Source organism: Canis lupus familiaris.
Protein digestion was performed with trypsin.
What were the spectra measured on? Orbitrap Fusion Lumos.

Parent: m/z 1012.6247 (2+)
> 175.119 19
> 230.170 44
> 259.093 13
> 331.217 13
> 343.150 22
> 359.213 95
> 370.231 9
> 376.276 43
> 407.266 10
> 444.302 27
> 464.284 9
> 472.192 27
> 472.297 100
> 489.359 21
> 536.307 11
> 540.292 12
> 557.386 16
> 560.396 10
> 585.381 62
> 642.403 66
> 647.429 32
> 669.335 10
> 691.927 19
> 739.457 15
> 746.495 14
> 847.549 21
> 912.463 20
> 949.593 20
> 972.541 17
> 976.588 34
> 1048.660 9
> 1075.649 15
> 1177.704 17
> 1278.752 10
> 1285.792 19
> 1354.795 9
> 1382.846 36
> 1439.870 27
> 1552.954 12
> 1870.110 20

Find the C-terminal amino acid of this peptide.
Lysine, K.

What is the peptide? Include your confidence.
(tmt)-ELLGPPLVETVSALK(tmt) 99%

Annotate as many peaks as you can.
230.170 is tag ion, 331.217 is a1, 359.213 is b1, 376.276 is y1, 407.266 is int(PPLV), 444.302 is a2, 472.297 is b2, 489.359 is y2, 536.307 is int(PPLVE), 557.386 is a3, 560.396 is y3, 585.381 is b3, 642.403 is b4, 647.429 is y4, 691.927 is y11(2+), 739.457 is b5, 746.495 is y5, 847.549 is y6, 949.593 is b7, 976.588 is y7, 1048.660 is b8, 1075.649 is y8, 1177.704 is b9, 1278.752 is b10, 1285.792 is y10, 1382.846 is y11, 1439.870 is y12, 1552.954 is y13

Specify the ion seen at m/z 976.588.
Ion y7 is the peak at m/z 976.588: the last 7 residues (ETVSALK), charge 1+.

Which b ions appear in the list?
b1, b2, b3, b4, b5, b7, b8, b9 and b10.

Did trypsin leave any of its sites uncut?
Count: 0.

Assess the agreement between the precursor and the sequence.
theoretical_mz=1012.6240; error=+0.7 ppm.